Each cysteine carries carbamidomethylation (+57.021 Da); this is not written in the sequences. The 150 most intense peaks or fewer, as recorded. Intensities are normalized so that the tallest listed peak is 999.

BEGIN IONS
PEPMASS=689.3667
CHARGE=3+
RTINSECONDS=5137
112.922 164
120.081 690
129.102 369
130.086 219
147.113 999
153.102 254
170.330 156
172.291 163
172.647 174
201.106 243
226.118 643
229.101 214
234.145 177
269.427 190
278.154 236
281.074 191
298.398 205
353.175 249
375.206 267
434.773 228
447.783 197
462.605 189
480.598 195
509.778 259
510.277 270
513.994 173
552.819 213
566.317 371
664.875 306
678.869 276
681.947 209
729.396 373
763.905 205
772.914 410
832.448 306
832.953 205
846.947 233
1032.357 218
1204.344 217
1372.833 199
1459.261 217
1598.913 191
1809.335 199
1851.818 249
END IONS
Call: GGRYRDTVLLPQTSFPMK
Confidence: 0.99
Elemental formula: C92H148N26O26S
Theoretical neutral mass: 2065.0779 Da
Explained intensity: 44%
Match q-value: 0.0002
From protein: Isoleucine--tRNA ligase, mitochondrial (Iars2, Q8BIJ6)
Precursor neutral mass: 2065.078 Da
Order not shown by the fragments: G1-D6, T7-L9, P11-Q12
Peak identities: y(1) 147.113, y(2) 278.154, y(3) 375.206, b(6)(2+) 353.175, b(9)(2+) 509.778, b(10)(2+) 566.317, b(12)(2+) 678.869, b(13)(2+) 729.396, b(14)(2+) 772.914, y(1)-18 129.102, y(1)-17 130.086, b(14)-18(2+) 763.905, immonium F 120.081, b(9)(2+) 13C 510.277

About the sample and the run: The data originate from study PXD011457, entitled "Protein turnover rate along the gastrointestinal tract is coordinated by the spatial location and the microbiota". Organism(s): Mus musculus. Enzymatic digestion was performed using trypsin. Precursor fragmentation: HCD.